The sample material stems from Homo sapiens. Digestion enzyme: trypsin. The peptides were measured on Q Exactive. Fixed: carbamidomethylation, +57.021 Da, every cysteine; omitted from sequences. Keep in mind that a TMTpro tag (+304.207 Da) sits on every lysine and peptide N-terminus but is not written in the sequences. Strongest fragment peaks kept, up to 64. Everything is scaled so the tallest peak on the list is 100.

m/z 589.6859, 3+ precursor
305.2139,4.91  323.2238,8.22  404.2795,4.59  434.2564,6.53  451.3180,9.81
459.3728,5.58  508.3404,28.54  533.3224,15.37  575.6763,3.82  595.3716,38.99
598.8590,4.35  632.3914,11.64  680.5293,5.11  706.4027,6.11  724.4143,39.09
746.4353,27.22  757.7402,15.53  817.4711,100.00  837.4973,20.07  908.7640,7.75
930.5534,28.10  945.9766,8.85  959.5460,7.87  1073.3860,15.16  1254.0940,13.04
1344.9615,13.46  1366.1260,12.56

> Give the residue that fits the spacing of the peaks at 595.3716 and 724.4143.
A difference of 129.0427 is observed; it matches glutamate (E), residue mass 129.0426.

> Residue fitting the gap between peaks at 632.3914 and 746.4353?
The gap equals 114.0439 and corresponds to asparagine (N), which has a residue mass of 114.0429.

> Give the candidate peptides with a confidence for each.
EVVNAIIESGK (confidence 0.99)

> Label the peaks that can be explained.
y1 = 451.3180, y2 = 508.3404, y3 = 595.3716, y4 = 724.4143, y5 = 837.4973, b1 = 434.2564, b2 = 533.3224, b3 = 632.3914, b4 = 746.4353, b5 = 817.4711, b6 = 930.5534, y4-H2O = 706.4027, whole tag = 305.2139

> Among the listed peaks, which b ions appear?
b1, b2, b3, b4, b5 and b6.

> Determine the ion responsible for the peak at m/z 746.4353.
What appears at m/z 746.4353 is b4, namely the first 4 residues (EVVN), charge 1+.